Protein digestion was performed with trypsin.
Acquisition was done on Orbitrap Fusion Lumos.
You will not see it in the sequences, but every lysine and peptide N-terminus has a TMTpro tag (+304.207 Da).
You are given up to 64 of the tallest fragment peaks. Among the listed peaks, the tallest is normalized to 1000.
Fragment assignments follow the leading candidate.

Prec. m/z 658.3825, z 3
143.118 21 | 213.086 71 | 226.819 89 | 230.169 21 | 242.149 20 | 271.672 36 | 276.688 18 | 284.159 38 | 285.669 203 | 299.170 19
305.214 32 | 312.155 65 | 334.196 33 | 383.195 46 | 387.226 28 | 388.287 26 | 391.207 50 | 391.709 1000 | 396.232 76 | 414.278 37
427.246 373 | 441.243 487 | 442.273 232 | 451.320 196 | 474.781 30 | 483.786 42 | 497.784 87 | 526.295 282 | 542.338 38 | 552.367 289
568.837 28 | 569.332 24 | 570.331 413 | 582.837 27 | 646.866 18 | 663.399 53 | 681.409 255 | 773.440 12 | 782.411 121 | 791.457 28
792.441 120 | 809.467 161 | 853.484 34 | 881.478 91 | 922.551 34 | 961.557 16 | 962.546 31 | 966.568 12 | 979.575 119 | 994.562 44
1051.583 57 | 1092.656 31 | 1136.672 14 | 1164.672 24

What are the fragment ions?
PD internal = 213.086, LQ internal = 242.149, y2++ = 276.688, b2++ = 285.669, GLQ internal = 299.170, whole tag = 305.214, PDV internal = 312.155, b3++ = 334.196, b4-NH3++ = 383.195, b4++ = 391.709, y4-H2O++ = 396.232, a1 = 414.278, b5++ = 441.243, b1 = 442.273, y1 = 451.320, b6++ = 497.784, b7++ = 526.295, a2 = 542.338, y2 = 552.367, b2 = 570.331, b8++ = 582.837, b9++ = 646.866, y3-H2O = 663.399, y3 = 681.409, b4 = 782.411, y4-H2O = 791.457, y4-NH3 = 792.441, y4 = 809.467, a5 = 853.484, b5 = 881.478, y5 = 922.551, y6-H2O = 961.557, y6-NH3 = 962.546, a6 = 966.568, y6 = 979.575, b6 = 994.562, b7 = 1051.583, y7 = 1092.656, a8 = 1136.672, b8 = 1164.672

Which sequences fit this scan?
HQPDVIGLQETK
Posterior probability: 0.99

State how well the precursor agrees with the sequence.
By calculation the m/z is 658.3819, which means an error of +0.9 ppm.

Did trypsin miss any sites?
No missed cleavages.

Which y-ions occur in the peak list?
y1, y2, y3, y4, y5, y6 and y7.

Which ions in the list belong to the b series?
b1, b2, b3, b4, b5, b6, b7, b8 and b9.